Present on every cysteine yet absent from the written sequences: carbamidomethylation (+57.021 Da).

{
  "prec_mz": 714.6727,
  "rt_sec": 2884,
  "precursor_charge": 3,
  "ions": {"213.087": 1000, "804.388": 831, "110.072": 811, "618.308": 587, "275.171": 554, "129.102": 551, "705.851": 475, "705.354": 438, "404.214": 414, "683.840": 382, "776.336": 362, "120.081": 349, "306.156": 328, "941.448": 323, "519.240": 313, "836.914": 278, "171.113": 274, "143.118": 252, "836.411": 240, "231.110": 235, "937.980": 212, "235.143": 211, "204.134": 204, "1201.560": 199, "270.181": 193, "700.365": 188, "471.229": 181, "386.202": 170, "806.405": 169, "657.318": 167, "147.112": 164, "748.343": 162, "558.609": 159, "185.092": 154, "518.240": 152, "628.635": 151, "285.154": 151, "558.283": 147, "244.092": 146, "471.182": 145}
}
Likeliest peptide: [Gln->pyro-Glu]-QFPDPAHPNTLHWVDEAGK (prob. 0.99)
Modified residues: cyclisation to pyroglutamate on the N-terminus; Molecular formula: C98H136N26O29; Calculated monoisotopic mass: 2140.9967 Da; Precursor neutral mass: 2140.996 Da; Order not fixed by the main ion series: Q1-F2, P3-D4, P5-H7, P8-L11
Ion assignments: 110.07 = Imm-H, 120.08 = Imm-F, 129.10 = y1-H2O, 147.11 = y1, 185.09 = int(PD-CO), 204.13 = y2, 213.09 = int(PD), 231.11 = a2, 275.17 = y3, 306.16 = int(PAH), 386.20 = y4-H2O, 404.21 = y4, 471.18 = b4, 471.23 = y8²⁺, 519.24 = y5, 618.31 = y6, 628.64 = y17³⁺, 683.84 = y12²⁺, 748.34 = a7, 776.34 = b7, 804.39 = y7, 836.41 = y15²⁺, 836.91 = y15²⁺+i, 941.45 = y8, 1201.56 = b11

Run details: Species sampled: Homo sapiens. The fragments were produced by HCD.